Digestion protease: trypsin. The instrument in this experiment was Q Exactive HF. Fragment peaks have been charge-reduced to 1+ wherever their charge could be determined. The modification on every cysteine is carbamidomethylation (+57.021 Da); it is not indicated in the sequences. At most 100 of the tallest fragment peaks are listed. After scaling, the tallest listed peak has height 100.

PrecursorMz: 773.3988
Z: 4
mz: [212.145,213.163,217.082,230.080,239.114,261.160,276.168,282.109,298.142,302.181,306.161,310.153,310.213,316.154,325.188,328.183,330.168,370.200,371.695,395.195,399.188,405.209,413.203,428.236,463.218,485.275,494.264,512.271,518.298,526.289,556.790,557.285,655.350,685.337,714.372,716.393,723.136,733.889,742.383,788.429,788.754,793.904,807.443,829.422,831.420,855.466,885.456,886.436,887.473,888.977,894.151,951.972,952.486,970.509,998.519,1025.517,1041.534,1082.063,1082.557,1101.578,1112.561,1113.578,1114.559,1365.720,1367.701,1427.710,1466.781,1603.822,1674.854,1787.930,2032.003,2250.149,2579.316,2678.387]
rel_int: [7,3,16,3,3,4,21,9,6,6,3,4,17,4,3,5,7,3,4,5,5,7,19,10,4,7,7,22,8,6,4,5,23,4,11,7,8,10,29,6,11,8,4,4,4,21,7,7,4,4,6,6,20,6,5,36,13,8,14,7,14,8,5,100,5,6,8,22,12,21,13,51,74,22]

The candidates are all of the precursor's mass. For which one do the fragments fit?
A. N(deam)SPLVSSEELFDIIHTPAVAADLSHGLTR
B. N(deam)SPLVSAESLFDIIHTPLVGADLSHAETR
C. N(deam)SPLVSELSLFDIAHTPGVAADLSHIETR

N(deam)SPLVSELSLFDIAHTPGVAADLSHIETR (C). Matched fragment ions of the b and y series: 7 for A, 13 for B and 29 for C.

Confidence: 95%
Ion assignments: 217.082 [int. SE]; 239.114 [int. HT]; 261.160 [int. LF]; 276.168 [y2]; 282.109 [b3-H2O]; 310.153 [int. AHT]; 310.213 [int. PLV]; 325.188 [int. PGVA]; 328.183 [y5^2]; 330.168 [int. SEL]; 371.695 [y6^2]; 395.195 [b4-H2O]; 405.209 [y3]; 413.203 [b4]; 428.236 [y7^2]; 463.218 [int. SLFD]; 494.264 [b5-H2O]; 512.271 [b5]; 518.298 [y4]; 526.289 [int. PLVSE]; 556.790 [y10^2]; 655.350 [y5]; 733.889 [y14^2]; 742.383 [y6]; 788.429 [y22^3]; 793.904 [y15-NH3^2]; 829.422 [y16-NH3^2]; 831.420 [y23^3]; 855.466 [y7]; 885.456 [y17-H2O^2]; 951.972 [y18^2]; 952.486 [y8-H2O]; 970.509 [y8]; 1025.517 [b20^2]; 1041.534 [b10]; 1082.063 [y20^2]; 1082.557 [y20^2 13C]; 1112.561 [y10]; 1365.720 [y13]; 1466.781 [y14]; 1603.822 [y15]; 1674.854 [y16]; 1787.930 [y17]; 2032.003 [b20-H2O]; 2250.149 [y21]; 2579.316 [y24]; 2678.387 [y25]